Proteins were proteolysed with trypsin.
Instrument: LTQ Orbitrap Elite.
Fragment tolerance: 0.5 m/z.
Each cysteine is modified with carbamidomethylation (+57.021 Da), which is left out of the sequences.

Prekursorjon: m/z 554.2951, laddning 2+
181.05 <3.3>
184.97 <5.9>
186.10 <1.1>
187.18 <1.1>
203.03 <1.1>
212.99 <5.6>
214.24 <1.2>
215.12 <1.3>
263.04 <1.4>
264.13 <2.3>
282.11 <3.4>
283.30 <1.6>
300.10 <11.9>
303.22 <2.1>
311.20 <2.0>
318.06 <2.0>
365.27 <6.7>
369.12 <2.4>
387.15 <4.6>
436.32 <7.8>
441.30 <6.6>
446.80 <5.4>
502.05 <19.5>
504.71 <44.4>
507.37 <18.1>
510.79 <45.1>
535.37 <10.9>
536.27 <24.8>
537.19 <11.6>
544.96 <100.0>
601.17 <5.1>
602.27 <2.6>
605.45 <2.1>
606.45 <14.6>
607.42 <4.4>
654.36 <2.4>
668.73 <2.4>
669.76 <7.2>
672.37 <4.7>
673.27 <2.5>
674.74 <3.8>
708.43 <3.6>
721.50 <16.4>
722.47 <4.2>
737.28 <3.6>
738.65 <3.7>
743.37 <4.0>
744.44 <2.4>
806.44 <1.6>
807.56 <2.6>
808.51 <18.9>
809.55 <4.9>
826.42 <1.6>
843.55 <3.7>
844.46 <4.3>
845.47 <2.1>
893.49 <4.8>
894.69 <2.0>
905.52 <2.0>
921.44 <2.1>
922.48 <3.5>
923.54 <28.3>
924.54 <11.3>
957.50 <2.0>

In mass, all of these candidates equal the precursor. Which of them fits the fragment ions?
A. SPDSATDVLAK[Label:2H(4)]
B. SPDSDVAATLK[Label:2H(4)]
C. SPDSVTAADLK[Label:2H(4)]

Answer: B
Ion matches (b and y): 9 for A, 19 for B and 11 for C.

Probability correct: 0.99
Peak annotations:
544.96: p-H2O++
510.79: y10++
923.54: y9
502.05: b5 or y10-H2O++
808.51: y8
507.37: y5
721.50: y7
606.45: y6
300.10: b3
924.54: y9 13C
436.32: y4
365.27: y3
601.17: b6
809.55: y8 13C
672.37: b7
387.15: b4
607.42: y6 13C
844.46: b9
722.47: y7 13C
743.37: b8
282.11: b3-H2O
602.27: b6 13C
673.27: b7 13C
369.12: b4-H2O
654.36: b7-H2O
744.44: b8 13C
264.13: y2
845.47: b9 13C
957.50: b10
905.52: y9-H2O
826.42: b9-H2O